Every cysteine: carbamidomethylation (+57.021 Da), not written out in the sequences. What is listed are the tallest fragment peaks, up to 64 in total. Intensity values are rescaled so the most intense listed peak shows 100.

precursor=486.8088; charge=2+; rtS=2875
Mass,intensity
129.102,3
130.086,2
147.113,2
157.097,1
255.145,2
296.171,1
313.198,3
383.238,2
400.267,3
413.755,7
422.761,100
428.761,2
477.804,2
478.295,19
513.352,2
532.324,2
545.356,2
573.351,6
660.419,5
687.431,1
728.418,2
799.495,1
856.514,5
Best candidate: [+43.0058]-IRLFPKR 85%
Theoretical neutral mass: 971.6029 Da | Matched intensity: 28% | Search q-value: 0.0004 | Residues whose order the peaks leave open: L3-F4, P5-R7
Assigned peaks: 129.10 [a1]; 157.10 [b1]; 296.17 [b2-NH3]; 313.20 [b2]; 383.24 [y3-NH3]; 400.27 [y3]; 477.80 [precursor-H2O(2+)]; 478.30 [precursor-NH3(2+)]; 545.36 [a4]; 573.35 [b4]; 660.42 [y5]; 799.50 [y6-NH3]

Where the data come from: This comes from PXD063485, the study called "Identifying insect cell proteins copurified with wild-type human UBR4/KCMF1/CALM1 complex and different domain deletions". The sample was taken from Trichoplusia ni. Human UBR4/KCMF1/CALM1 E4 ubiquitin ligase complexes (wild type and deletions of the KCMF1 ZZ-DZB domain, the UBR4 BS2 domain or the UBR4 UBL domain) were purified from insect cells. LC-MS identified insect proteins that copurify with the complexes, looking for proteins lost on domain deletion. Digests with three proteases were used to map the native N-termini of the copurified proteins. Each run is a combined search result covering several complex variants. Sample details: strain: High Five cells; material: purified recombinant human UBR4/KCMF1/CALM1 complex with copurified insect proteins; extract: HisTrap affinity and size-exclusion purification. Proteolytic enzyme: trypsin. Fragmentation was carried out by HCD, with Orbitrap Exploris 480 as the instrument.